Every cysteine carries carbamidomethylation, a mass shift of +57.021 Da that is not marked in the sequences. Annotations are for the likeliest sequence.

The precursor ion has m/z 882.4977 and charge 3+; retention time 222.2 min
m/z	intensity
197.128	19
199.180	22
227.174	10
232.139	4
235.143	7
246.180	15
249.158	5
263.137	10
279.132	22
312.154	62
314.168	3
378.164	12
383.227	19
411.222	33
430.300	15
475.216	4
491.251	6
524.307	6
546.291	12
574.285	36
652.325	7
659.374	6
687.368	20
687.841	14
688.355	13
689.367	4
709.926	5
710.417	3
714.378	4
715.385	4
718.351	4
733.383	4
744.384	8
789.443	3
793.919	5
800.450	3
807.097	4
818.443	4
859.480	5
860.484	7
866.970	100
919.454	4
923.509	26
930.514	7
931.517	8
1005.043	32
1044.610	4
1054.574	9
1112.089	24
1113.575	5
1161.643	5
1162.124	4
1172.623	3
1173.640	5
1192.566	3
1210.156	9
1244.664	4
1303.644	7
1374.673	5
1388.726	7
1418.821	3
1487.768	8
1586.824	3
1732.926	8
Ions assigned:
246.180	y2 +VK
430.300	y4 +AI
1418.821	y13
709.926	y13²⁺
818.443	y15²⁺ +GC
1732.926	y16 +P
866.970	y16²⁺
923.509	y17²⁺ +I
1005.043	y18²⁺ +Y
1054.574	y19²⁺ +V
1112.089	y20²⁺ +D
1210.156	y22²⁺ +PV
807.097	y22³⁺
227.174	b2 +LI
800.450	b7
199.180	a2
312.154	int PVD
314.168	int VDV
378.164	int DVY
411.222	int PVDV
491.251	int DVYI
524.307	int PEAII
574.285	int PVDVY
687.368	int PVDVYI
Top candidate: LIPVDVYIPGCPPRPEAIIDAIVK
Match probability: 99%
Monoisotopic mass: 2644.4662 Da | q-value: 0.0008

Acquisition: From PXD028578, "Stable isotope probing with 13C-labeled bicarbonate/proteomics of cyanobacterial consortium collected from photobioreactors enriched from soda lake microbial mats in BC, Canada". Taxonomy: Phormidium sp. OSCR. Sample conditions: material: cell pellet; treatment: 13C-bicarbonate (2% 13C); setting: stirred photobioreactor, 16:8 h light:dark. The protease used was trypsin. Measured on Q Exactive (HCD).